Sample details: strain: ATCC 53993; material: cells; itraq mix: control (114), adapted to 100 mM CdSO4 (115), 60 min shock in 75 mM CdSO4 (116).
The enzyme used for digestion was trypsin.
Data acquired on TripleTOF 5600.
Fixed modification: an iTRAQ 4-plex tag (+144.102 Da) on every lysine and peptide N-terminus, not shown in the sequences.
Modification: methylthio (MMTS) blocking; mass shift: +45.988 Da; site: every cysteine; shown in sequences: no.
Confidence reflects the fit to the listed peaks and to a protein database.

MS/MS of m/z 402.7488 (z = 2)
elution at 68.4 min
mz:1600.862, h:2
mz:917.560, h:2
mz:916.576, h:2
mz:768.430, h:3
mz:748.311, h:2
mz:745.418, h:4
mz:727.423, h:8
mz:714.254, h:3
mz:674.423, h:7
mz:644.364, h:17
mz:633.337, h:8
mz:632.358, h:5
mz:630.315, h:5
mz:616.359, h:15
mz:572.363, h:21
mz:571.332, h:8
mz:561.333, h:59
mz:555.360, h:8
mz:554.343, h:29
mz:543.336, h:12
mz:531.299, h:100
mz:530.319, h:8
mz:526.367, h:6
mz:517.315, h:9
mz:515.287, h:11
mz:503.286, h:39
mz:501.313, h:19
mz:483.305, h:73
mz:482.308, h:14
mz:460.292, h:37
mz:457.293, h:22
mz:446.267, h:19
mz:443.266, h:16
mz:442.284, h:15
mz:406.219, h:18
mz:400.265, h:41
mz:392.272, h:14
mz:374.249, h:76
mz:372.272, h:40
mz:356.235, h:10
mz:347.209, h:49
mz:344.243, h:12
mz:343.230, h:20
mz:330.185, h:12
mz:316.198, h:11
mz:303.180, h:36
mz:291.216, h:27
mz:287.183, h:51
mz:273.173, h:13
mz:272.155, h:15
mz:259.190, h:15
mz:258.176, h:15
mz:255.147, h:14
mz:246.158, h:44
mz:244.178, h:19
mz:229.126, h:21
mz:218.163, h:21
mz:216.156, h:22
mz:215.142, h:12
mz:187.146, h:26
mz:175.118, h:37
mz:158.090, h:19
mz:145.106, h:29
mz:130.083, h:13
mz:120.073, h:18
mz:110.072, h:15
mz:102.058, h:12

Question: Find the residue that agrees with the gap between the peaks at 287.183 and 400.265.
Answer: A residue mass of 113.084, that of leucine or isoleucine (L/I), matches the observed gap of 113.082.

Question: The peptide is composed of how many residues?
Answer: It has 7 residues.

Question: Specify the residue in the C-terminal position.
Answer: T = threonine.

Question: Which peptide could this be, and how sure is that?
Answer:
- AALTALT | strong
- AAITALT | very weak
These differ only by I and L, which have the same mass.

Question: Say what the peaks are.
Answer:
  287.183 b2
  400.265 b3
  501.313 b4
  572.363 b5
  215.142 y2-H2O
  483.305 b4-H2O
  554.343 b5-H2O
  259.190 a2
  372.272 a3

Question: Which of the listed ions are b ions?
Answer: b2, b3, b4 and b5.